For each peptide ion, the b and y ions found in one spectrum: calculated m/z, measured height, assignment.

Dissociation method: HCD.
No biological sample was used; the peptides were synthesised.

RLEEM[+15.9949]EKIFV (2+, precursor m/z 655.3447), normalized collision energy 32
118.086	20	y1
265.155	589	y2
270.192	40	b2
338.160	40	b5++
378.239	30	y3
399.235	130	b3
402.681	20	b6++
466.729	160	b7++
506.334	40	y4
523.271	999	b8++
528.278	240	b4
596.805	260	b9++
635.376	10	y5
675.313	370	b5
782.412	20	y6
804.356	949	b6
932.451	529	b7
1045.535	180	b8

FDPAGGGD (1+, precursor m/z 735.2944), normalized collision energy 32
191.066	50	y2
263.103	80	b2
305.109	110	y4
376.146	110	y5
431.193	70	b4
473.199	999	y6
488.214	110	b5
545.235	60	b6

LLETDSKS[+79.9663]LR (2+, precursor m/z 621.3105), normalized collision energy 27
175.119	200	y1
227.175	999	b2
288.203	519	y2
335.668	20	y5++
356.218	270	b3
393.181	30	y6++
443.705	210	y7++
455.201	120	y3
457.266	60	b4
508.226	629	y8++
564.768	649	y9++
583.296	70	y4
659.325	50	b6
670.328	240	y5
785.355	220	y6
787.420	100	b7
886.403	559	y7
954.418	30	b8
1015.446	500	y8
1128.530	50	y9

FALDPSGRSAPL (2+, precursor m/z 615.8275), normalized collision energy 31
132.102	50	y1
219.113	500	b2
229.155	290	y2
332.197	80	b3
392.719	350	y8++
447.224	160	b4
450.233	30	y9++
600.346	30	y6
687.378	60	y7
784.431	999	y8
899.458	260	y9
1002.500	120	b10
1012.542	150	y10
1083.579	30	y11

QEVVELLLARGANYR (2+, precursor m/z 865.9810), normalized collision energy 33
175.119	999	y1
258.108	612	b2
338.182	48	y2
357.177	596	b3
456.245	64	b4
517.299	193	y9++
573.841	790	y10++
580.284	500	y5
585.288	193	b5
687.896	64	y12++
698.372	177	b6
737.430	838	y13++
811.456	64	b7
920.506	81	y8
1151.678	64	b10
1275.717	81	y11
1556.843	177	b14

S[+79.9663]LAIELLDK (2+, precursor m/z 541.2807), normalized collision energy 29
147.113	150	y1
262.140	110	y2
281.090	150	b2
352.127	190	b3
375.224	70	y3
401.239	60	y7++
488.308	140	y4
617.350	380	y5
730.435	999	y6
801.472	849	y7
914.556	140	y8

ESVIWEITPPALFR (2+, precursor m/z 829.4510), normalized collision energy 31
175.119	50	y1
217.082	70	b2
316.150	260	b3
322.187	30	y2
401.235	80	y7++
435.271	20	y3
603.361	50	y5
615.314	70	b5
700.414	999	y6
744.356	80	b6
801.462	649	y7
857.440	20	b7
914.546	519	y8
958.488	20	b8
1043.588	579	y9
1229.668	659	y10
1342.752	80	y11

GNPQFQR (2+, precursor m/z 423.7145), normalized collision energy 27
172.072	130	b2
175.119	40	y1
269.124	20	b3
303.178	50	y2
338.182	999	y5++
450.246	200	y3
578.305	130	y4
675.357	410	y5

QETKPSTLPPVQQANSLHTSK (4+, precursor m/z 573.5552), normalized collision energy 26
147.113	20	y1
234.145	20	y2
258.108	20	b2
335.193	40	y3
393.709	20	y7++
443.237	60	b8++
469.584	799	y13+++
472.251	40	y4
491.764	70	b9++
493.257	20	y9++
540.290	20	b10++
557.286	50	y10++
585.336	20	y5
589.824	60	b11++
602.323	20	y17+++
606.820	20	y11++
653.854	20	b12++
655.347	370	y12++
672.367	50	y6
678.704	20	y19+++
703.873	999	y13++
721.718	20	y20+++
760.415	30	y14++
772.384	30	b7
786.410	120	y7
857.448	80	y8
885.468	110	b8
902.981	30	y17++
985.506	60	y9
1113.565	10	y10

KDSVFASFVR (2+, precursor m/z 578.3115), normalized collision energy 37
175.119	300	y1
244.129	260	b2
274.187	40	y2
289.153	10	b5++
331.161	80	b3
421.256	40	y3
430.230	30	b4
491.256	60	b9++
508.288	200	y4
579.325	430	y5
726.393	999	y6
735.367	10	b7
825.462	260	y7
912.494	809	y8
1027.521	849	y9

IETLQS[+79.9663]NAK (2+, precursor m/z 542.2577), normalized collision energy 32
147.113	999	y1
218.150	270	y2
243.134	969	b2
332.193	180	y3
344.182	509	b3
499.191	150	y4
740.334	210	y6
841.382	949	y7